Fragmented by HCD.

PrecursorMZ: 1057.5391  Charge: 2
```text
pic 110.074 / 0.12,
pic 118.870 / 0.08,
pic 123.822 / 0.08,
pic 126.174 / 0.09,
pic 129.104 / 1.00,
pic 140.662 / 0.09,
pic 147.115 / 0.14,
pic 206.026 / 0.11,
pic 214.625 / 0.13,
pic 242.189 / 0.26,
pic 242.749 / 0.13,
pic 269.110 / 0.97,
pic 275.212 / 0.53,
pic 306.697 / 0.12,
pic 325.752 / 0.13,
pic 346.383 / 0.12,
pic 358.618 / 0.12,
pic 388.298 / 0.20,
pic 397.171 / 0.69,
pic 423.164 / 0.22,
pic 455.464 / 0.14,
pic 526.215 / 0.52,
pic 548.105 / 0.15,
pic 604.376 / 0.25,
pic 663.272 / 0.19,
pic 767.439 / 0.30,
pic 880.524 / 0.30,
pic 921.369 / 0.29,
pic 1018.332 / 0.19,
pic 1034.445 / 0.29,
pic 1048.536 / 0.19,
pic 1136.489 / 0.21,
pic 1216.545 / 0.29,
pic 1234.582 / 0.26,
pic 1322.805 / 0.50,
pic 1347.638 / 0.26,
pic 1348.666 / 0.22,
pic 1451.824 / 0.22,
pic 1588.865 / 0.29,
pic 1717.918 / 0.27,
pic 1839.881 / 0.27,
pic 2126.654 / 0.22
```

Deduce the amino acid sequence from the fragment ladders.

Precursor m/z 1057.5391, charge 2+, neutral mass 2113.064 Da.

y fragments, read from the C-terminus, starting with one water and one proton (19.018):
y1 147.115: +128.097 = K
y2 275.212: +128.097 = K
y3 388.298: +113.086 = L/I
y5 604.376: +216.078 = a gap (could be D + T, or E + S, in either order)
y6 767.439: +163.063 = Y
y7 880.524: +113.085 = L/I
y 1451.824: +571.300 = a stretch that the mass alone does not identify
y 1588.865: +137.041 = H
y 1717.918: +129.053 = E
Intact peptide (MH+) less the final y ion: 396.15 = a stretch that the mass alone does not identify

b ladder as read from the N-terminus, with a proton (1.007) as the base:
b2 269.110: +268.103 = a gap (could be H + M, in either order)
b3 397.171: +128.061 = Q
b4 526.215: +129.044 = E
b5 663.272: +137.057 = H
b7 921.369: +258.097 = perhaps E + E
b8 1034.445: +113.076 = L/I
b 1347.638: +313.193 = a stretch that the mass alone does not identify

b 1034.445 plus y 880.524 differs from the neutral mass plus two protons by 200.11 = a gap (could be L/I + S, or T + V, in either order)

Result: [268.103 Da]QEH[258.097 Da]L[200.11 Da]LY[216.078 Da]LKK, incomplete where a mass is shown. L stands for leucine or isoleucine, which have the same mass.

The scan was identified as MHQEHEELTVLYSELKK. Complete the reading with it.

268.103 Da is MH, whose residues add up to 268.099.
258.097 Da is EE, whose residues add up to 258.085.
200.11 Da is TV, whose residues add up to 200.116.
216.078 Da is SE, whose residues add up to 216.075.
The whole peptide comes to 2113.051 Da, against 2113.064 measured.

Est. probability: 99%
What each peak is:
147.12  y1
275.21  y2
388.30  y3
604.38  y5
767.44  y6
880.52  y7
1451.82  y12
1588.87  y13
1717.92  y14
269.11  b2
397.17  b3
526.22  b4
663.27  b5
921.37  b7
1034.45  b8
1234.58  b10
1347.64  b11
1839.88  b15
129.10  y1-H2O
1216.55  b10-H2O
1048.54  precursor-H2O^2
242.19  internal-LK
110.07  immonium H